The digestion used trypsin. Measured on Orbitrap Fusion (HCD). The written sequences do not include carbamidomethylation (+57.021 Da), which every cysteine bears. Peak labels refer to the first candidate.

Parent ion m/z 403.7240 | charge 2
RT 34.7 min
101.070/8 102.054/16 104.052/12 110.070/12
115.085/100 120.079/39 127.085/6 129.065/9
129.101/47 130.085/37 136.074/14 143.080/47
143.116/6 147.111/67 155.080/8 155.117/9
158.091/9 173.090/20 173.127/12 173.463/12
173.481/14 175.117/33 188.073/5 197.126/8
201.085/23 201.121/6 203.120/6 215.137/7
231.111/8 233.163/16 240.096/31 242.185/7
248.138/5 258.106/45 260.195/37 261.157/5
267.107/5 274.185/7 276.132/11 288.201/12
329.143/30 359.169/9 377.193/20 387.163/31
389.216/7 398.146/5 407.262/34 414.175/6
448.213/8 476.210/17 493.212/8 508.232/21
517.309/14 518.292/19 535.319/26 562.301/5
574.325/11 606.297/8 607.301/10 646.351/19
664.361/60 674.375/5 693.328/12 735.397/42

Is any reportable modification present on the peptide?
The answer is no.

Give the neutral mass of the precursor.
With 1.00728 as the proton mass, (m/z − 1.00728) × 2 = 805.433 Da.

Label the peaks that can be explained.
147.111 -> y_1, 260.195 -> y_2, 407.262 -> y_3, 535.319 -> y_4, 664.361 -> y_5, 735.397 -> y_6, 143.080 -> b_2, 129.101 -> y_1-H2O, 130.085 -> y_1-NH3, 242.185 -> y_2-H2O, 517.309 -> y_4-H2O, 518.292 -> y_4-NH3, 646.351 -> y_5-H2O, 115.085 -> a_2, 173.090 -> internal AE-CO, 201.085 -> internal AE, 233.163 -> internal FI-CO, 240.096 -> internal EQ-H2O, 248.138 -> internal QF-CO, 258.106 -> internal EQ, 261.157 -> internal FI, 276.132 -> internal QF, 329.143 -> internal AEQ, 389.216 -> internal QFI, 476.210 -> internal AEQF, 101.070 -> immonium Q, 102.054 -> immonium E, 120.079 -> immonium F

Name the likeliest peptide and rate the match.
AAEQFIK (99%)